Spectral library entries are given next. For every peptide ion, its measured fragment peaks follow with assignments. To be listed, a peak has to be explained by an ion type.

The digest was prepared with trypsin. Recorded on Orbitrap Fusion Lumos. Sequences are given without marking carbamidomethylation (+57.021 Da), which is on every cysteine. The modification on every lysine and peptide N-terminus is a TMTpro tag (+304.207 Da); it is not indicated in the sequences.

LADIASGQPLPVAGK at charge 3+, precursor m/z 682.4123
m/z=145.060, I=58 SG internal
m/z=169.133, I=201 PV-CO internal
m/z=183.149, I=158 PL-CO internal
m/z=197.128, I=139 PV internal
m/z=211.144, I=55 PL internal
m/z=268.165, I=58 PVA internal
m/z=273.119, I=117 SGQ internal
m/z=305.213, I=46 whole tag
m/z=388.253, I=281 y5++
m/z=418.297, I=116 b1
m/z=451.319, I=102 y1
m/z=489.334, I=74 b2
m/z=508.340, I=435 y2
m/z=579.377, I=836 y3
m/z=604.361, I=703 b3
m/z=678.445, I=150 y4
m/z=689.448, I=40 a4
m/z=717.445, I=538 b4
m/z=775.498, I=1000 y5
m/z=788.482, I=549 b5
m/z=875.513, I=127 b6
m/z=914.523, I=50 b7-H2O
m/z=932.535, I=139 b7
m/z=985.634, I=104 y7
m/z=1032.599, I=107 a8
m/z=1060.593, I=523 b8
Conf.: almost certain

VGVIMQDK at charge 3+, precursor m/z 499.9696
m/z=226.164, I=24 y1++
m/z=244.092, I=30 QD internal
m/z=260.106, I=43 MQ internal
m/z=305.214, I=76 whole tag
m/z=338.701, I=87 y3-H2O++
m/z=376.288, I=46 a1
m/z=404.282, I=138 b1
m/z=451.319, I=517 y1
m/z=461.303, I=426 b2
m/z=532.377, I=207 a3
m/z=560.372, I=1000 b3
m/z=566.346, I=404 y2
m/z=645.462, I=65 a4
m/z=673.456, I=567 b4
m/z=677.379, I=171 y3-NH3
m/z=694.404, I=186 y3
m/z=749.449, I=18 precursor++
m/z=804.494, I=57 b5
m/z=825.444, I=68 y4
Conf.: almost certain

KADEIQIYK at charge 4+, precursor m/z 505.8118
m/z=136.075, I=126 Y immonium
m/z=305.214, I=59 whole tag
m/z=307.695, I=27 y2++
m/z=369.261, I=60 b1++
m/z=404.780, I=42 b2++
m/z=451.319, I=412 y1
m/z=462.293, I=312 b3++
m/z=526.815, I=1000 b4++
m/z=583.357, I=352 b5++
m/z=614.383, I=352 y2
m/z=647.386, I=327 b6++
m/z=727.467, I=111 y3
m/z=838.498, I=29 y4-NH3
Conf.: almost certain

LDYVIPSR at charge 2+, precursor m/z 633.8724
m/z=245.124, I=88 y2-NH3
m/z=305.214, I=218 whole tag
m/z=342.177, I=396 y3-NH3
m/z=359.203, I=335 y3
m/z=418.298, I=133 b1
m/z=472.287, I=92 y4
m/z=533.325, I=377 b2
m/z=696.386, I=360 b3
m/z=734.417, I=1000 y6
m/z=795.456, I=432 b4
m/z=849.444, I=194 y7
m/z=908.534, I=238 b5
Conf.: almost certain

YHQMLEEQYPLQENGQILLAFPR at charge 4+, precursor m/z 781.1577
m/z=136.075, I=105 Y immonium
m/z=211.144, I=93 PL internal
m/z=255.145, I=80 y2-NH3
m/z=258.108, I=77 EQ internal
m/z=272.171, I=120 y2
m/z=339.202, I=143 PLQ internal
m/z=367.200, I=360 b3++
m/z=419.240, I=168 y3
m/z=432.721, I=254 b4++
m/z=468.244, I=77 PLQE internal
m/z=489.262, I=222 b5++
m/z=490.276, I=208 y4
m/z=553.784, I=379 b6++
m/z=603.360, I=314 y5
m/z=605.336, I=134 b2
m/z=618.305, I=509 b7++
m/z=682.334, I=1000 b8++
m/z=716.443, I=503 y6
m/z=733.393, I=99 b3
m/z=755.356, I=77 b9-NH3++
m/z=763.865, I=443 b9++
m/z=829.529, I=228 y7
m/z=864.430, I=100 b4
m/z=957.582, I=96 y8
m/z=977.516, I=93 b5
m/z=1014.608, I=156 y9
m/z=1128.649, I=129 y10
m/z=1257.689, I=110 y11
m/z=1526.720, I=89 b9
Conf.: almost certain

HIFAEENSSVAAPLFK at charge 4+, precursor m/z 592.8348
m/z=305.214, I=274 whole tag
m/z=387.235, I=268 b4++
m/z=404.766, I=232 y4++
m/z=442.273, I=314 b1
m/z=451.319, I=915 y1
m/z=451.756, I=340 b5++
m/z=516.276, I=524 b6++
m/z=555.356, I=287 b2
m/z=573.298, I=788 b7++
m/z=598.388, I=1000 y2
m/z=607.808, I=589 b8-H2O++
m/z=616.814, I=427 b8++
m/z=651.326, I=647 b9-H2O++
m/z=702.424, I=223 b3
m/z=711.470, I=371 y3
m/z=773.462, I=642 b4
m/z=808.530, I=418 y4
Conf.: almost certain